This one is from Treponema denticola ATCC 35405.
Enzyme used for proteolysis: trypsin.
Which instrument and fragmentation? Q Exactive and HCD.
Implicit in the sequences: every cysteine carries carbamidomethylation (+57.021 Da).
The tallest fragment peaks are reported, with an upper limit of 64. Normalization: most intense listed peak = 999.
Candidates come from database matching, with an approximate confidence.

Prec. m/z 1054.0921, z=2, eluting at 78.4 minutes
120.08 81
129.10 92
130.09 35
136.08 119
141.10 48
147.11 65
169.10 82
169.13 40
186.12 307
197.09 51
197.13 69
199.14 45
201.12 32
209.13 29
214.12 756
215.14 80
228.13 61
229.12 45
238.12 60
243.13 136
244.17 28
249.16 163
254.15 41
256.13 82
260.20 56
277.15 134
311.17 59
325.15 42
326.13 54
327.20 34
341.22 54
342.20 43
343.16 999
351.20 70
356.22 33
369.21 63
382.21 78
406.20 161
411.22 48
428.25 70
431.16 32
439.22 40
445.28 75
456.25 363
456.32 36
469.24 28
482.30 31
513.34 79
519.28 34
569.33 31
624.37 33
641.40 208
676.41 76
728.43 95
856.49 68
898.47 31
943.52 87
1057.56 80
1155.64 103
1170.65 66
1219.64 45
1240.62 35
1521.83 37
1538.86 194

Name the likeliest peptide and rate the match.
NVEIIPASILNSGASPVNALK 0.99

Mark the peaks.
{"y1-H2O": 129.10, "y1-NH3": 130.09, "internal PA-CO": 141.10, "y1": 147.11, "internal PA": 169.10, "internal PV-CO": 169.13, "a2": 186.12, "b2-NH3": 197.09, "internal PV": 197.13, "internal SI": 201.12, "b2": 214.12, "internal EI-CO": 215.14, "internal LN": 228.13, "internal VE": 229.12, "internal PAS-H2O": 238.12, "internal EI": 243.13, "internal PAS": 256.13, "y2": 260.20, "internal PVN": 311.17, "b3-H2O": 325.15, "b3-NH3": 326.13, "internal ILN": 341.22, "internal VEI": 342.20, "b3": 343.16, "internal EII": 356.22, "internal IPAS": 369.21, "internal PVNA": 382.21, "y4-NH3": 428.25, "b4-NH3": 439.22, "y4": 445.28, "b4": 456.25, "internal PASIL": 482.30, "b5": 569.33, "y6-NH3": 624.37, "y6": 641.40, "y7": 728.43, "y9": 856.49, "y10": 943.52, "y11": 1057.56, "y12": 1170.65, "y16-NH3": 1521.83, "y16": 1538.86}

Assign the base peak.
m/z 343.16, ion b3, the first 3 residues (NVE), charge 1+.

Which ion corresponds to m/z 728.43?
The ion y7 accounts for m/z 728.43: the last 7 residues (SPVNALK), charge 1+.